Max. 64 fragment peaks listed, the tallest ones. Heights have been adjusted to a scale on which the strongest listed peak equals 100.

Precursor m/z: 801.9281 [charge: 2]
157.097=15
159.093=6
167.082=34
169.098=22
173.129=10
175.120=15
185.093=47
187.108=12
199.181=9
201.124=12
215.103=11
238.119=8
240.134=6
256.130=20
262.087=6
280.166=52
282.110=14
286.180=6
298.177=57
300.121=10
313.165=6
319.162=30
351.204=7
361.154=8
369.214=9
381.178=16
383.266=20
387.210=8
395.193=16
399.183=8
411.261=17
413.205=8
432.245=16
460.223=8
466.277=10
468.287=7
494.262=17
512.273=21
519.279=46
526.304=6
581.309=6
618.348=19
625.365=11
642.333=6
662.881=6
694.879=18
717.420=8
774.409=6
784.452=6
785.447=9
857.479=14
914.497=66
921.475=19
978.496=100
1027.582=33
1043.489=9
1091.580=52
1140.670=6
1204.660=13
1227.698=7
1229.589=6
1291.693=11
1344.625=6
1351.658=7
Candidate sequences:
  VDPSLIGGM(ox)VVSIGDK	near certain
Matched intensity: 66%
Backbone bonds with an ion: 11 of 15
Protein match: Oligomycin sensitivity conferral protein (733114, Q1HPX3)
Residues: 173-188
Observed mass: 1601.842 Da
Stretches of unproven order: V1-D2, G8-M9, G14-K16
Fragment matches:
319.16	y3
432.25	y4
519.28	y5
618.35	y6
717.42	y7
921.48	y9
978.50	y10
1091.58	y11
1204.66	y12
1291.69	y13
694.88	y14++
215.10	b2
512.27	b5
857.48	y9-CH4SO
914.50	y10-CH4SO
1027.58	y11-CH4SO
1140.67	y12-CH4SO
1227.70	y13-CH4SO
662.88	y14-CH4SO++
381.18	b4-H2O
494.26	b5-H2O
187.11	a2
262.09	internal-GGM(ox)
280.17	internal-PSL-H2O
282.11	internal-DPS-H2O
286.18	internal-VVS
298.18	internal-PSL
300.12	internal-DPS
361.15	internal-GGM(ox)V
411.26	internal-PSLI
413.21	internal-DPSL
468.29	internal-PSLIG

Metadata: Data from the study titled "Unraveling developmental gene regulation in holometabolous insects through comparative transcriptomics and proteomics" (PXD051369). The sample material stems from Bombyx mori. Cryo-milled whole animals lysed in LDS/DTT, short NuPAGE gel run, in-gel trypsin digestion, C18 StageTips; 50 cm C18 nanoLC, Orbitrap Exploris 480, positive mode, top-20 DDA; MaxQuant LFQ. Experimental condition: material: whole animal; time: pupa, day 3 post-pupation; stage: pupa. Enzyme used for proteolysis: trypsin. Peptides were fragmented with HCD and the spectra were recorded on Orbitrap Exploris 480.